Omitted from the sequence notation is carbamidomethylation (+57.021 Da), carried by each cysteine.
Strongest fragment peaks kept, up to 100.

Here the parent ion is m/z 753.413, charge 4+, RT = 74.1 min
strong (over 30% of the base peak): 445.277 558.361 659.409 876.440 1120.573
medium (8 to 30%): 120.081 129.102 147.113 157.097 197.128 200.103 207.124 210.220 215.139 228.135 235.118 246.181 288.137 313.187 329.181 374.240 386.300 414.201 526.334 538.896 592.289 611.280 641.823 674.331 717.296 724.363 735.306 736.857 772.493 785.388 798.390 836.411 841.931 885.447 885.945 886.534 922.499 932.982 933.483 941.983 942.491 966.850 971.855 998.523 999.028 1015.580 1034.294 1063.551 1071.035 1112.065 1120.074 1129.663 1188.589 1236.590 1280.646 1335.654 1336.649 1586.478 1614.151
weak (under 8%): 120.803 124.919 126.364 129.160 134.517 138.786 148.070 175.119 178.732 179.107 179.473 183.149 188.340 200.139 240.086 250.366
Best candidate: VGMVFQHFELFPHLSIIENLTLAQVK (0.99)
Mods: none; Chemical formula: C142H220N34O36S; Monoisotopic mass: 3009.6150 Da; Protein match: Glutamate/aspartate import ATP-binding protein GltL (gltL, P0AAG4); Organism: Escherichia coli; Precursor neutral mass: 3009.623 Da
Peak identities:
mz,ion
147.113,y1
246.181,y2
374.240,y3
445.277,y4
558.361,y5
659.409,y6
772.493,y7
886.534,y8
1015.580,y9
157.097,b2
288.137,b3
1188.589,b10
1335.654,b11
785.388,b13^2
841.931,b14^2
885.447,b15^2
941.983,b16^2
998.523,b17^2
1120.074,b19^2
876.440,b15-H2O^2
932.982,b16-H2O^2
129.102,a2
197.128,internal LT-H2O
200.103,internal AQ
200.139,internal NL-CO
207.124,internal PH-CO
215.139,internal LT
228.135,internal NL
235.118,internal PH
313.187,internal LAQ
329.181,internal NLT
120.081,imm F
885.945,b15^2 13C
933.483,b16-H2O^2 13C
942.491,b16^2 13C
999.028,b17^2 13C
1120.573,b19^2 13C
1336.649,b11 13C

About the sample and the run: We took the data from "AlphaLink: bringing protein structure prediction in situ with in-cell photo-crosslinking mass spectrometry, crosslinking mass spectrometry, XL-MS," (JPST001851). This sample is of Escherichia coli origin. Experimental condition: run type: fraction series; strain: K12; material: cells; treatment: photo-leucine labelling and in-cell UV crosslinking; dose: 0.75 mM photo-leucine; time: 22 h growth; medium: M9 minimal medium with 0.2% glucose; extract: membrane fraction, crosslinked peptides enriched by SCX and SEC; fraction: SCX18_SEC6. enzyme=trypsin. Acquisition was done on Orbitrap Fusion Lumos.